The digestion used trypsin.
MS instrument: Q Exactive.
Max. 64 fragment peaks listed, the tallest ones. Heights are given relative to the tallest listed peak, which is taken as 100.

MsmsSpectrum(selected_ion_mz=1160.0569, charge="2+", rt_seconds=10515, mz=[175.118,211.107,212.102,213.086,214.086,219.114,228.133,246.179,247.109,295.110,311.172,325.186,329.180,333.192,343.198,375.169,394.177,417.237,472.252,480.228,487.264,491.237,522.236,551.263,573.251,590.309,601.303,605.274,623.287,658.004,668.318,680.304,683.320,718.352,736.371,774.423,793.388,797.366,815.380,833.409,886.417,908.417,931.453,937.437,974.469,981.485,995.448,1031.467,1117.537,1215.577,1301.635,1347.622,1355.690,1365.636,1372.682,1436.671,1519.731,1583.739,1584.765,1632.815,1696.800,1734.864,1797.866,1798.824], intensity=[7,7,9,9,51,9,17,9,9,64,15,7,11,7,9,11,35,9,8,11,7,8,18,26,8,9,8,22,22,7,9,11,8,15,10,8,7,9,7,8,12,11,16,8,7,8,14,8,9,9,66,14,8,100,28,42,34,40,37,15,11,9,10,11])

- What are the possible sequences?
  FM[Oxidation]VQTIFAPSSVSDLEAM[Oxidation]WK (99%)

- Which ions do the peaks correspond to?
  219.114 int(FA); 228.133 int(VQ); 247.109 int(M[Oxidation]V); 295.110 b2; 311.172 int(VQT-H2O); 325.186 int(QTI-H2O); 329.180 int(VQT); 333.192 y2; 343.198 int(QTI); 375.169 int(M[Oxidation]VQ); 394.177 b3; 480.228 y3; 487.264 y4-CH4SO; 522.236 b4; 551.263 y4; 573.251 int(PSSVSD); 605.274 b5-H2O; 623.287 b5; 680.304 y5; 683.320 y12++; 718.352 b6-H2O; 736.371 b6; 793.388 y6; 908.417 y7; 931.453 y8-CH4SO; 937.437 b8-NH3; 995.448 y8; 1301.635 y12-CH4SO; 1347.622 y12-H2O; 1365.636 y12; 1436.671 y13; 1519.731 y14-CH4SO; 1583.739 y14; 1632.815 y15-CH4SO; 1797.866 y16